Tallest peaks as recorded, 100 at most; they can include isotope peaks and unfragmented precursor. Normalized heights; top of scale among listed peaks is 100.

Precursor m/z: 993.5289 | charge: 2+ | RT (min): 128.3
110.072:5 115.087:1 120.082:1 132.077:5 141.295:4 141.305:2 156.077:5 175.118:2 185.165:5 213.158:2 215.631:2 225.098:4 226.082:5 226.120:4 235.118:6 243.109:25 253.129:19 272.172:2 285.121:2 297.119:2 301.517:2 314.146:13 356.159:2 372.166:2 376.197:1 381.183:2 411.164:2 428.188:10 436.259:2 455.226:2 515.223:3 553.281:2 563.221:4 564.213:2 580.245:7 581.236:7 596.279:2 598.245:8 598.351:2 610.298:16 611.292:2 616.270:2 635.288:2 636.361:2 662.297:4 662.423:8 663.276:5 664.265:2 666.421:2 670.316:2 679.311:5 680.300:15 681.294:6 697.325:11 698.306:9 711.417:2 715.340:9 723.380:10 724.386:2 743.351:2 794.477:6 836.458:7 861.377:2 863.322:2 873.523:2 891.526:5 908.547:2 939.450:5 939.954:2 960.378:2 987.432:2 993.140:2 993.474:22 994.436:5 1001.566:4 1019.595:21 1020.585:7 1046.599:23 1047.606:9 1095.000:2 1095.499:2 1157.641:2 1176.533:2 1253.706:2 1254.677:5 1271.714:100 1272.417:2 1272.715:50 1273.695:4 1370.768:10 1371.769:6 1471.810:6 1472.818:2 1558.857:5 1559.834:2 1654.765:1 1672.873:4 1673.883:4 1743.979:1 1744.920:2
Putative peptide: NQANSTVPQPLLLGTAQPH (confidence 99%)
PTMs: none; Error: +5.1 ppm; Intensity explained: 63%; Backbone bonds with an ion: 14 of 18; Protein: Centromere protein I (CENPI, Q8AYS7); Protein positions: 271-289; Organism: Gallus gallus; Precursor neutral mass: 1985.043 Da; Cleavage: one end was not made by the enzyme; Order not shown by the fragments: N1-Q2, P8-Q9, P10-L11, T15-A16
Fragment annotation: H immonium (110.072), y1 (156.077), b2-H2O (225.098), b2-NH3 (226.082), internal-PQ (226.120), y2-H2O (235.118), b2 (243.109), y2 (253.129), b3-NH3 (297.119), b3 (314.146), y3 (381.183), b4-NH3 (411.164), b4 (428.188), internal-PQPL (436.259), b5 (515.223), y5 (553.281), y6 (610.298), b6 (616.270), y12++ (636.361), internal-PQPLLL (662.423), b7-H2O (697.325), b7-NH3 (698.306), b7 (715.340), y7 (723.380), y7 13C (724.386), y8 (836.458), y10 (1046.599), y10 13C (1047.606), y11-NH3 (1157.641), y12-H2O (1253.706), y12-NH3 (1254.677), y12 (1271.714), y12 13C (1272.715), y13 (1370.768), y13 13C (1371.769), y14 (1471.810), y14 13C (1472.818), y15 (1558.857)

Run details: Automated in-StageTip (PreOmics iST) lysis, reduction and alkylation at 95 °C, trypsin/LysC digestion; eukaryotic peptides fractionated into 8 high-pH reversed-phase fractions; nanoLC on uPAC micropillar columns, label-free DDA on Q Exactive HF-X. Protease used: trypsin. Fragmentation type: HCD.